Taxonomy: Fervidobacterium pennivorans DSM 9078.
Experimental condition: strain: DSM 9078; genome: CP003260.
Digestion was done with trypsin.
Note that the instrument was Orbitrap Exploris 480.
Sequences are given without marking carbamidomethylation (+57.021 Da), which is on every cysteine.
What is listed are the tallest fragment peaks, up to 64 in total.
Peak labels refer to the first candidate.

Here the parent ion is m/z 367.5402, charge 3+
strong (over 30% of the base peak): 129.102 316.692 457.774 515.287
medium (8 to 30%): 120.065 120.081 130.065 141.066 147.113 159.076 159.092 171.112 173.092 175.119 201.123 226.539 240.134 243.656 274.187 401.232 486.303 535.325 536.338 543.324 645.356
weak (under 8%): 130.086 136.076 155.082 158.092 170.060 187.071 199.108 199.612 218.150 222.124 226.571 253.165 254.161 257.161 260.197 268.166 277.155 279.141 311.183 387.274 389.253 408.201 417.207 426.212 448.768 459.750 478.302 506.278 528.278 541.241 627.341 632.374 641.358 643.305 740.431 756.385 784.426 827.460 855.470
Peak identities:
  175.119 y_1 +R
  274.187 y_2 +V
  387.274 y_3 +L
  645.356 y_5 +EE
  401.232 y_6^2 +R
  457.774 y_7^2 +I
  515.287 y_8^2 +D
  187.071 b_2 +AD
  158.092 y_1-17
  257.161 y_2-17
  627.341 y_5-18
  784.426 y_6-17
  448.768 y_7-18^2
  506.278 y_8-18^2
  159.076 a_2
  528.278 IREE internal
Peptide candidates:
1. ADIREELVR [0.99]
Mods: none
Calculated mass: 1099.5986 Da
Precursor error: +0.2 ppm
Share of listed intensity explained: 41%
Cleavages seen: 7 of 8
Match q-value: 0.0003
Organism: Fervidobacterium pennivorans
Measured neutral mass: 1099.599 Da
Order not shown by the fragments: none